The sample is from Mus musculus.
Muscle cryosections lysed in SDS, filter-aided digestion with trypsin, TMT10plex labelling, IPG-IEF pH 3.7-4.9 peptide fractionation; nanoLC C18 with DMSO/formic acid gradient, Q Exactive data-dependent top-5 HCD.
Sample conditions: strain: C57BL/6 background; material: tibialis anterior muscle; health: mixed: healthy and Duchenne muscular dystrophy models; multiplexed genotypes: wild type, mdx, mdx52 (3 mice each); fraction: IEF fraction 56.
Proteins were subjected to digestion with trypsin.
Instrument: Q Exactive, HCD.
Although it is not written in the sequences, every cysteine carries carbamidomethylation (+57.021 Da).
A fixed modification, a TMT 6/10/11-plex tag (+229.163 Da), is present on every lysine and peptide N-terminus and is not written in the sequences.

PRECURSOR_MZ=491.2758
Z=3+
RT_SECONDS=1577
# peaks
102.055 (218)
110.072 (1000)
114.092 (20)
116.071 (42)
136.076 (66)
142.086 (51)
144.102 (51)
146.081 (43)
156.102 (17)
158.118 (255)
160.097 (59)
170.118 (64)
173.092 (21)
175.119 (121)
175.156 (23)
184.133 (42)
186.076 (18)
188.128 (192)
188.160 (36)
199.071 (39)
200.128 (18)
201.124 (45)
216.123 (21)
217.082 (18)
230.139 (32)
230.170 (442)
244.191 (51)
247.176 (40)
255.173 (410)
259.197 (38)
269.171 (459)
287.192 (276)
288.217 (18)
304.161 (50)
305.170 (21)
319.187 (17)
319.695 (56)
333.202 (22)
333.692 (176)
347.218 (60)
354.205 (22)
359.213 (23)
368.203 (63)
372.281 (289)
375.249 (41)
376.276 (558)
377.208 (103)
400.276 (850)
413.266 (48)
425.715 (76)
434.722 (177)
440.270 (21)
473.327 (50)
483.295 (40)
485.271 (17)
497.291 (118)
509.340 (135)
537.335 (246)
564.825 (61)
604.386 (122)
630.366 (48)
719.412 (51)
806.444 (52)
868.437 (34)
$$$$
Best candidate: GLHESDLDK
Assignment confidence: 99%
Alternatives: none close
Chemical formula: C58[13C]8H108N14[15N]2O21 | Share of listed intensity explained: 69% | Bonds covered: 7 of 8 | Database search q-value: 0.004 | Protein: 2-oxoglutarate dehydrogenase complex component E1 (Ogdh, Q60597) | Location: 176-184 | Species: Mus musculus | Measured neutral mass: 1470.806 Da | Cleavage: one end was not made by the enzyme | Stretches of unproven order: L7-D8
Fragment ions: 102.055 immonium E, 110.072 immonium H, 199.071 int(ES-H2O), 217.082 int(ES), 230.170 cleaved tag, 259.197 a(1), 269.171 b(3)^2, 287.192 b(1), 333.692 b(4)^2, 368.203 b(5)-H2O^2, 372.281 a(2), 376.276 y(1), 377.208 b(5)^2, 400.276 b(2), 425.715 b(6)-H2O^2, 434.722 b(6)^2, 485.271 precursor-H2O^3, 509.340 a(3), 537.335 b(3), 604.386 y(3), 719.412 y(4), 806.444 y(5), 868.437 b(6)